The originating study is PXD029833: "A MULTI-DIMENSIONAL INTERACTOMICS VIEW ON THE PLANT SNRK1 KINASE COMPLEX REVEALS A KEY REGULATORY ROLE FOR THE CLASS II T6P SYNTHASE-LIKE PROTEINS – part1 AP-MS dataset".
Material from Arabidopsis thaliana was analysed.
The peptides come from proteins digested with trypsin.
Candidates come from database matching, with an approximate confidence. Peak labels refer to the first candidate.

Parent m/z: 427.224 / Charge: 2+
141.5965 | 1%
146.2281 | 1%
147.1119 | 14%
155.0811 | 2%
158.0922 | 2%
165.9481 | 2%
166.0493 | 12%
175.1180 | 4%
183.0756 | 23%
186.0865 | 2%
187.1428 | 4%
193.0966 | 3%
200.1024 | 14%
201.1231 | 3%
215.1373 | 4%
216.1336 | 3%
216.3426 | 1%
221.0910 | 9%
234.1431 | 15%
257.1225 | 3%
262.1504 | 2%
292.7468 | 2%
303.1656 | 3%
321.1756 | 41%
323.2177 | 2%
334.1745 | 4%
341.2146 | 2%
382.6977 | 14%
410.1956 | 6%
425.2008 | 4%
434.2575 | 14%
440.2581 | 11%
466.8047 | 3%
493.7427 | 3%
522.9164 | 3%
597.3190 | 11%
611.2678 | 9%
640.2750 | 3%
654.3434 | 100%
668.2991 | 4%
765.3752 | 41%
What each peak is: 147.1119 y1; 234.1431 y2; 321.1756 y3; 434.2575 y4; 597.3190 y5; 654.3434 y6; 200.1024 b2; 257.1225 b3; 216.1336 y2-H2O; 303.1656 y3-H2O; 765.3752 y7-NH3; 382.6977 y7-H2O^2; 183.0756 b2-NH3; 158.0922 int(QG-CO); 186.0865 int(QG); 193.0966 int(GY-CO); 201.1231 int(LS); 221.0910 int(GY); 334.1745 int(GYL)
Sequence: AQGYLSSK
Match probability: 0.99
PTMs: none; Molecular formula: C37H60N10O13; Calculated mass: 852.4341 Da; Backbone bonds with an ion: 6 of 7; Source protein: Mitochondrial pyruvate carrier 1 (MPC1, Q949R9); Residues: 95-102; Measured neutral mass: 852.433 Da